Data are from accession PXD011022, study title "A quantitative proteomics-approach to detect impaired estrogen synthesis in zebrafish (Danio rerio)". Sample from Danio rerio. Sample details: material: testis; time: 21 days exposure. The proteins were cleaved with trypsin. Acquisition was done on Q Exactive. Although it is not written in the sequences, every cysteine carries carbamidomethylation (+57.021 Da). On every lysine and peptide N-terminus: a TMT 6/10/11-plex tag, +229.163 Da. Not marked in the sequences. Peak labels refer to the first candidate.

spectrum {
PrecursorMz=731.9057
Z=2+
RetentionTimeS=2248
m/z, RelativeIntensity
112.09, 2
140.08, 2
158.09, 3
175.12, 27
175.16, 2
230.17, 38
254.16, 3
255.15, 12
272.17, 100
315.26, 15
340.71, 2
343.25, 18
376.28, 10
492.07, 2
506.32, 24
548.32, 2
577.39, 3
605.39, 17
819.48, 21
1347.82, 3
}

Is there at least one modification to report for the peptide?
Negative.

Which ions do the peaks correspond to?
175.12	y1 +R
272.17	y2 +P
343.25	b1 +I
506.32	b2 +Y
605.39	b3 +V
819.48	b5 +VD
158.09	y1-NH3
254.16	y2-H2O
255.15	y2-NH3
315.26	a1
577.39	a3
112.09	imm. R-NH3
230.17	cleaved tag

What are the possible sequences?
* IYVVDVGTDPR [99%]

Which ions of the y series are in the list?
y1 and y2.

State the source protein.
Methanethiol oxidase (selenbp1, Q6PHD9), residues 104 to 114.

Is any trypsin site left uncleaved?
The peptide contains none.

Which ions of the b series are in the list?
b1, b2, b3 and b5.